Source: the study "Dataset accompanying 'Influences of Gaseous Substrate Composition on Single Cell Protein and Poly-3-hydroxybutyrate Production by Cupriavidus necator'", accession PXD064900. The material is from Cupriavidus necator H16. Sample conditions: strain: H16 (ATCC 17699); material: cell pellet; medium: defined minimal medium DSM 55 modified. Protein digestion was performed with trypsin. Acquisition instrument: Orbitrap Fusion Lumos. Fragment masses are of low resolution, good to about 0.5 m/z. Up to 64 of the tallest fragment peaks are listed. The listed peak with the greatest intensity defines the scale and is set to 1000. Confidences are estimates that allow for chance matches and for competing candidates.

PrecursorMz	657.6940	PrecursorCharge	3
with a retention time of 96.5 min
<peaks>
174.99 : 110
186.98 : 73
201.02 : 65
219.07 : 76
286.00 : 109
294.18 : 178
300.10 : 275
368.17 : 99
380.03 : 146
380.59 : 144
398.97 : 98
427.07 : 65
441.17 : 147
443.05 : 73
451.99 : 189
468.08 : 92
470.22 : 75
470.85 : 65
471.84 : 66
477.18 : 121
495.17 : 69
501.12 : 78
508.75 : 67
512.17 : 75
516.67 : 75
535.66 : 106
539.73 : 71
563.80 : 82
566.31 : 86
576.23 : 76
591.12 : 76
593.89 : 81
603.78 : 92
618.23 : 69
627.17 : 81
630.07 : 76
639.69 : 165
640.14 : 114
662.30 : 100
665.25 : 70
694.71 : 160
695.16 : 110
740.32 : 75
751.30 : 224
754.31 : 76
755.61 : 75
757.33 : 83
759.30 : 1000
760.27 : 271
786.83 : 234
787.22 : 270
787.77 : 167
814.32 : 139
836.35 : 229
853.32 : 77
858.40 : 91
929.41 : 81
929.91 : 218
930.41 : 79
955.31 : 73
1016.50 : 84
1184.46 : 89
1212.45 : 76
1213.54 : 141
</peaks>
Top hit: LGEVALNRYPVPSSEALR (0.99)
Modified residues: none
Molecular formula: C87H143N25O27
Calculated mass: 1970.0585 Da
Precursor error: +0.8 ppm
Bond coverage: 11 of 17
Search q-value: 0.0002
From protein: Histidinol-phosphate aminotransferase (hisC, Q0K688)
Position in protein: 55-72
Taxon: Cupriavidus necator
Residues whose order the peaks leave open: G2-E3, N7-R8, S13-L17
Marked peaks: 174.99 is y1, 300.10 is b3, 398.97 is b4, 508.75 is b9++, 662.30 is y6, 694.71 is y12++, 751.30 is y13++, 759.30 is y7, 760.27 is y7 isotope, 787.22 is y14++, 836.35 is y15++ or b8-NH3, 853.32 is b8, 858.40 is y8, 929.91 is y17++, 955.31 is y9, 1016.50 is b9, 1212.45 is b11